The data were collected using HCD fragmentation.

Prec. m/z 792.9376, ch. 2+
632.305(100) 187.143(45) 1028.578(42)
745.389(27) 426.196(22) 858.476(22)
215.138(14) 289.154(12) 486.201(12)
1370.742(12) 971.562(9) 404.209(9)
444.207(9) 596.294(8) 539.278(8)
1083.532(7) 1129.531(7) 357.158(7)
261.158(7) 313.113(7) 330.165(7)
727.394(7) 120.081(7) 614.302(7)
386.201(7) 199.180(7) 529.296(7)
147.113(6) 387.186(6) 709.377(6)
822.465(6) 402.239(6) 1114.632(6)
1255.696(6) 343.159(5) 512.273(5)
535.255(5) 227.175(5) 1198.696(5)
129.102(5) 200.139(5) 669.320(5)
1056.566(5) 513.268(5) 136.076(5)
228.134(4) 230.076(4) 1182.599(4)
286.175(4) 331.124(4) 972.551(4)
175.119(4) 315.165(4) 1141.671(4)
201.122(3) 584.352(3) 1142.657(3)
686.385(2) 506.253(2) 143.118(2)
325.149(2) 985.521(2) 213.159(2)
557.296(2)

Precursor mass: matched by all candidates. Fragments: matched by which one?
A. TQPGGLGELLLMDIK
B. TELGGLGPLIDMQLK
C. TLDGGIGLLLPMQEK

C - TLDGGIGLLLPMQEK.

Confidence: secure
Explained peaks: 129.102 = y1-H2O, 147.113 = y1, 187.143 = a2, 199.180 = internal LL-CO, 215.138 = b2, 227.175 = internal LL, 228.134 = internal GGI, 230.076 = internal DGG, 330.165 = b3, 343.159 = internal LDGG, 357.158 = internal PMQ, 386.201 = y3-H2O, 387.186 = b4, 404.209 = y3, 426.196 = b5-H2O, 444.207 = b5, 486.201 = internal PMQE, 529.296 = a6, 535.255 = y4, 539.278 = b6-H2O, 557.296 = b6, 596.294 = b7-H2O, 614.302 = y5-H2O, 632.305 = y5, 709.377 = b8-H2O, 727.394 = b8, 745.389 = y6, 822.465 = b9-H2O, 858.476 = y7, 971.562 = y8, 1028.578 = y9, 1141.671 = y10, 1198.696 = y11, 1255.696 = y12, 1370.742 = y13